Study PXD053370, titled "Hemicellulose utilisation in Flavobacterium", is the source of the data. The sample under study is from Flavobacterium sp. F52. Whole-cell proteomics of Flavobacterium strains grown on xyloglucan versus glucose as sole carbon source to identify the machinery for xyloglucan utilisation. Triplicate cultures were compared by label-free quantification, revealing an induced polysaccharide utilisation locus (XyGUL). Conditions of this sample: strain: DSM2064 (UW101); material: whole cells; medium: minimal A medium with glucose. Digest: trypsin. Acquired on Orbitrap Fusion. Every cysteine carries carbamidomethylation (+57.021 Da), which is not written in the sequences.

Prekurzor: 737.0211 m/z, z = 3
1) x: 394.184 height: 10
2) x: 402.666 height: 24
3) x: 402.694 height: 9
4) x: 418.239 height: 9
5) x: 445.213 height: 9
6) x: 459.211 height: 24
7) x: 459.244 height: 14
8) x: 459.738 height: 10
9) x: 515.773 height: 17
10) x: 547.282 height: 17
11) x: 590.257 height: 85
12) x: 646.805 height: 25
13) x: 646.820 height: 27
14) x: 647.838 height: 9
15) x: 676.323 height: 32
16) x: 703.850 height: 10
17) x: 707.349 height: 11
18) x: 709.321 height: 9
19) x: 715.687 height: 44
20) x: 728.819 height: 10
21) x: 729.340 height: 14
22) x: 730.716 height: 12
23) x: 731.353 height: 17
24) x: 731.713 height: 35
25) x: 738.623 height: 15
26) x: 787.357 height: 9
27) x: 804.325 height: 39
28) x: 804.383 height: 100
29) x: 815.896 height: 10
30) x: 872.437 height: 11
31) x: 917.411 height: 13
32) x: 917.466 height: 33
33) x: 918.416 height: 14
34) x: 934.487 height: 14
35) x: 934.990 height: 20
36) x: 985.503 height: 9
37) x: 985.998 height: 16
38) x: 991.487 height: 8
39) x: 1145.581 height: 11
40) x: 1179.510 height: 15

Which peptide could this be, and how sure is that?
M(+15.99)QRDEQIFDLIQEEKDR (prob. 0.99)

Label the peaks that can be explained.
394.18 y6-NH3^2+, 402.67 b6^2+, 402.69 y6^2+, 418.24 y3, 459.21 b7^2+, 459.24 y7^2+, 515.77 y8^2+, 547.28 y4, 590.26 b9^2+, 646.81 b10^2+, 646.82 y10^2+, 676.32 y5, 715.69 parent-CH4SO^3+, 731.35 parent-NH3^3+, 787.36 y6-NH3, 804.33 b6, 804.38 y6, 917.41 b7, 917.47 y7, 918.42 b7 iso1, 1145.58 y9, 1179.51 b9